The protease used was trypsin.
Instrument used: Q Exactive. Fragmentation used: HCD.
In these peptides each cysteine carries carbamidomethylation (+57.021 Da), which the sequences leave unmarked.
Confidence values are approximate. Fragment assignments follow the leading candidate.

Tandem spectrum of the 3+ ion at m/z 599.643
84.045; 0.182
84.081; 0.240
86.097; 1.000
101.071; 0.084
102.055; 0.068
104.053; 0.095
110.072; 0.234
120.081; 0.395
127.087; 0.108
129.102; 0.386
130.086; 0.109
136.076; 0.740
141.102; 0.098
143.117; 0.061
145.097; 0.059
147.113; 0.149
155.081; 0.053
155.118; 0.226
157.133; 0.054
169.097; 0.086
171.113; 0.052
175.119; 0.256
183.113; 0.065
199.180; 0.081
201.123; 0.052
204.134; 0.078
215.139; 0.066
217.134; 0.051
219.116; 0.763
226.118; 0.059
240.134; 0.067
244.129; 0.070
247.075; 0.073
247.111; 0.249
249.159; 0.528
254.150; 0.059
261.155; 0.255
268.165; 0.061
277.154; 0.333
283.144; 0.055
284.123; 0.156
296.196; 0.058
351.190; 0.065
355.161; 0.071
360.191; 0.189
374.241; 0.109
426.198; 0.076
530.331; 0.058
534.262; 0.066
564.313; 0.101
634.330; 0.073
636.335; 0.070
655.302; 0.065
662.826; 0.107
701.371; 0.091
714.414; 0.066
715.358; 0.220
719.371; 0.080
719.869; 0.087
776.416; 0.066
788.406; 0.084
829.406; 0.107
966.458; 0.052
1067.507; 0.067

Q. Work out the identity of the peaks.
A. Imm-L/I (86.10) | a2 (219.12) | y1-H2O (129.10) | y3 (261.16) | b2 (247.11) | Imm-K-NH3 (84.08) | Imm-H (110.07) | y7 (715.36) | b3 (360.19) | Imm-E-H2O (84.05) | y1 (147.11) | y1-NH3 (130.09) | y4 (374.24) | y13(2+) (662.83) | y8 (829.41) | Imm-M (104.05) | y14(2+) iso1 (719.87) | b15-H2O(2+) (788.41) | y14(2+) (719.37) | y2 (204.13) | y12(2+) (634.33) | y3-NH3 (244.13) | Imm-E (102.06) | y10 (1067.51) | y10(2+) (534.26) | b2-CH4SO (183.11) | internal LG-CO (143.12) | b3-CH4SO (296.20) | internal LG (171.11) | y9 (966.46) | internal TV (201.12)

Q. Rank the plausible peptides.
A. M[Oxidation]VILGTVTHNPDELGGK (secure, 99%)

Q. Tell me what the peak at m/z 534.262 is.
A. m/z 534.262 is assigned as y10(2+), that is, the last 10 residues (THNPDELGGK), charge 2+.

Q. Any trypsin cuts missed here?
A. Zero.